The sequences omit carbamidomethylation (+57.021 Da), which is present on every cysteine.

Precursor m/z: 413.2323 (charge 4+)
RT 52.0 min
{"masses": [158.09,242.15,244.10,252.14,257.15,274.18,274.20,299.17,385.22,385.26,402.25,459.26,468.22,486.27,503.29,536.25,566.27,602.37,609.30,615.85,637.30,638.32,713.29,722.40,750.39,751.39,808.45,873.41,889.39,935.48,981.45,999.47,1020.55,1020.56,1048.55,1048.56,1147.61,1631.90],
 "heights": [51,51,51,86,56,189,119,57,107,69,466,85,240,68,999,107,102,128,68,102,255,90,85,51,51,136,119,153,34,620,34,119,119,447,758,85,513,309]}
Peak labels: [(402.25, "y3 +QVR"), (503.29, "y4 +T"), (385.22, "b3 +ERV"), (637.30, "b5 +DH"), (750.39, "b6 +I"), (1048.55, "b9 +QGL"), (1147.61, "b10 +V"), (158.09, "y1-NH3"), (486.27, "y4-NH3"), (1020.56, "a9")]
Suggested sequence: ERVDHIQGLVTQVR - 0.99
Mods: none
Formula: C70H120N24O22
Calculated monoisotopic mass: 1648.9009 Da
Error: -0.5 ppm
Intensity explained: 52%
Bonds covered: 6 of 13
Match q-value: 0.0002
Protein: S-syntaxin (D915_005119, A0A4E0R5H0)
Protein positions: 49-62
Observed mass: 1648.900 Da
Stretches of unproven order: E1-V3, D4-H5, Q7-L9, Q12-R14

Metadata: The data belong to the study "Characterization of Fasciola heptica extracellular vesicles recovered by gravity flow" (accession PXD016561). Material from Fasciola hepatica was analysed. Sample details: material: extracellular vesicles from excretory-secretory products; time: adult stage, 5 h culture; extract: gravity flow dialysis isolation. Digested with trypsin.